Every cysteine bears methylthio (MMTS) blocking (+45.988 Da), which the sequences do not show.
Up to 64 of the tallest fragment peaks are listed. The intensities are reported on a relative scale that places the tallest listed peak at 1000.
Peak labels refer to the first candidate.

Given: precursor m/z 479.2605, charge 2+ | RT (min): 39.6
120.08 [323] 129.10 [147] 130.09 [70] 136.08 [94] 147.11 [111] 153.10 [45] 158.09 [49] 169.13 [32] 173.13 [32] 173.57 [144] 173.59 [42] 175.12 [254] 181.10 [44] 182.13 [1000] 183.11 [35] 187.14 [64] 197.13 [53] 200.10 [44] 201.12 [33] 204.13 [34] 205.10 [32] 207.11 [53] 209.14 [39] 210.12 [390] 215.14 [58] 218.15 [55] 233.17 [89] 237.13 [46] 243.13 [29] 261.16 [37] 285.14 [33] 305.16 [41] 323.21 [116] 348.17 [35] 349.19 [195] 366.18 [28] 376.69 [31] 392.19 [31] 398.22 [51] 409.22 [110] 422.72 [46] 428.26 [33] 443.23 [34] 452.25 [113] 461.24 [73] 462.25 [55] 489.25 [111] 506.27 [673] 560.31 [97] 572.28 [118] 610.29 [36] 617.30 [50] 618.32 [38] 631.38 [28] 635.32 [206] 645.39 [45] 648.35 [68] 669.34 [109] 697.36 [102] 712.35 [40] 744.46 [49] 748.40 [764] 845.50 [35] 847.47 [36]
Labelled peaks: 147.11 y1 +K | 204.13 y2 +G | 461.24 y4 +EQ | 560.31 y5 +V | 697.36 y6 +H | 349.19 y6²⁺ | 422.72 y7²⁺ +F | 261.16 b2 +LF | 398.22 b3 +H | 129.10 y1-H2O | 130.09 y1-NH3 | 443.23 y4-H2O | 233.17 a2 | 120.08 Imm-F
Peptide: LFHVEQGK
Est. probability: 85%
Alternatives: other [15%]
Modified residues: none
Monoisotopic mass: 956.5080 Da
Precursor mass error: -1.6 ppm
Intensity explained: 20%
Source protein: Isoaspartyl peptidase/L-asparaginase (Asrgl1, Q8C0M9)
Position in protein: 252-259
Neutral mass: 956.506 Da
Stretches of unproven order: E5-Q6

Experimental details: The sample is from Mus musculus. Recorded for this sample: material: lacrimal gland; strain: BALB/c; health: healthy control; time: 38 weeks of age; extract: urea lysate, S-Trap tryptic digest. Digested with trypsin. Precursors were fragmented using HCD; instrument: Orbitrap Fusion ETD.